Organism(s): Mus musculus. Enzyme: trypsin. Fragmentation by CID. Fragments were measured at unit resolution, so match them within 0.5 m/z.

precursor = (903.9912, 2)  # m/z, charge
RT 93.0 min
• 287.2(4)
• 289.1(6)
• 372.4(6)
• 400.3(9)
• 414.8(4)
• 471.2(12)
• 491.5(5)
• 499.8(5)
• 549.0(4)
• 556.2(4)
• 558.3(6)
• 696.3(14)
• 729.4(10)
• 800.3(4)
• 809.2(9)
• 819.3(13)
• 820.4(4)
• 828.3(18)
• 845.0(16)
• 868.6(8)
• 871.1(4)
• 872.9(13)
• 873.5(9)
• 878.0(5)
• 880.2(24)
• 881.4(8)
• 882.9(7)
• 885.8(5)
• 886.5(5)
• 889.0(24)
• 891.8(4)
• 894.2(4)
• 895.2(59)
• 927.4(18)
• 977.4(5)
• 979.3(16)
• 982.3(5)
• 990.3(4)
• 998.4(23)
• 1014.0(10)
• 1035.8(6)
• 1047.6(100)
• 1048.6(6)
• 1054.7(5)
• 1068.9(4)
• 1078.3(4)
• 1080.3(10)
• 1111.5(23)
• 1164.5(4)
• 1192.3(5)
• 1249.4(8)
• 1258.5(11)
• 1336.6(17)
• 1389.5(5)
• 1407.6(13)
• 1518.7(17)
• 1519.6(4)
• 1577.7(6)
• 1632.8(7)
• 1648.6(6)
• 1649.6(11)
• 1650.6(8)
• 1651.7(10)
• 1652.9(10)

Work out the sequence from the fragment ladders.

In neutral form, the 2+ precursor at m/z 903.9912 has a mass of 1805.968 Da.

y ladder, read from the C-terminal end, beginning with water plus a proton (19.018):
y2 289.1: +270.1 = a gap that may be N + R (this step gives no order)
y4 549.0: +259.9 = a gap that may be E + M, or F + L/I, or L/I + M(+15.99), or P + Y (this step gives no order)
y5 696.3: +147.3 = F
y6 809.2: +112.9 = L/I
y7 880.2: +71.0 = A
y8 979.3: +99.1 = V
y9 1078.3: +99.0 = V
y10 1192.3: +114.0 = N
y11 1249.4: +57.1 = G
y12 1336.6: +87.2 = S
y13 1407.6: +71.0 = A
The gap from the last y ion to the whole peptide (MH+) is 399.4, which corresponds to a gap that may be A + V, or G + L/I, after taking off the terminal +229.16 (this step gives no order)

The b series goes from the N-terminus, and its starting value is a proton (1.007):
b1 287.2: +286.2 = G with the terminal +229.16
b2 400.3: +113.1 = L/I
b3 471.2: +70.9 = A
b4 558.3: +87.1 = S
b6 729.4: +171.1 = a gap that may be G + N (this step gives no order)
b7 828.3: +98.9 = V
b8 927.4: +99.1 = V
b9 998.4: +71.0 = A
b10 1111.5: +113.1 = L/I
b11 1258.5: +147.0 = F
b13 1518.7: +260.2 = a gap that may be E + M, or F + L/I, or L/I + M(+15.99), or P + Y (this step gives no order)
b14 1632.8: +114.1 = N
The gap from the last b ion to the whole peptide (MH+, less water) is 156.2, which corresponds to R

Partial sequence: (+229.16)-GLASGNVVALF[260.2 Da]NR. Mass does not tell L from I, so L stands for either.

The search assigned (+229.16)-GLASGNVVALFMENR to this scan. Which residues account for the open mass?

260.2: ME, 260.083 by calculation
The whole peptide comes to 1805.966 Da, against 1805.968 measured.

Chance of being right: 99%
Fragment matches:
287.2: b1
289.1: y2
400.3: b2
471.2: b3
549.0: y4
558.3: b4
696.3: y5
729.4: b6
800.3: a7
809.2: y6
828.3: b7
880.2: y7
895.2: parent-H2O 2+
927.4: b8
979.3: y8
998.4: b9
1078.3: y9
1111.5: b10
1192.3: y10
1249.4: y11
1258.5: b11
1336.6: y12
1407.6: y13
1518.7: b13
1519.6: b13 iso1
1632.8: b14